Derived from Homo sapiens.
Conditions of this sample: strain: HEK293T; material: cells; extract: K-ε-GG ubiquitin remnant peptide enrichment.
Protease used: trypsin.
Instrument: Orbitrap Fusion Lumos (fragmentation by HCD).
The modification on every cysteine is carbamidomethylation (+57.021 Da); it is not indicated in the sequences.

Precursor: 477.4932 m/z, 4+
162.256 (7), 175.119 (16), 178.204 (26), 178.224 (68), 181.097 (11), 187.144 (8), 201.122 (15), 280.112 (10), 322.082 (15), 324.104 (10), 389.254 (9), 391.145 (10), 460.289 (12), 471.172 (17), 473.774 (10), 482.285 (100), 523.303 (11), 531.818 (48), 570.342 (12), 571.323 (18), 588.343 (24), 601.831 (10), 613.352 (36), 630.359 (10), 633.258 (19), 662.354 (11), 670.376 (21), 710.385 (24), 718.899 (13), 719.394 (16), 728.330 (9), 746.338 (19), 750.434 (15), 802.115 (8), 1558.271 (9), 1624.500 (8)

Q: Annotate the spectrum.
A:
* 175.119 = y1
* 750.434 = y5
* 482.285 = y7++
* 531.818 = y8++
* 613.352 = y9++
* 670.376 = y10++
* 718.899 = y11++
* 324.104 = b2
* 471.172 = b3
* 473.774 = y7-NH3++
* 523.303 = y8-NH3++
* 710.385 = y11-NH3++
* 719.394 = y11++ isotope

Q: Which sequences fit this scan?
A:
1. YCFPNYVGRPK(gg)HVR: 0.99

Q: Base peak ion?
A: The ion y7++ accounts for m/z 482.285: the last 7 residues (GRPKHVR), charge 2+.

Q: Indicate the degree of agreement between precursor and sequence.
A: m/z (calc) = 477.4928; error = +0.9 ppm.

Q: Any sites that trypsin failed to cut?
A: No missed cleavages.

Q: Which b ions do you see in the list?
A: b2 and b3.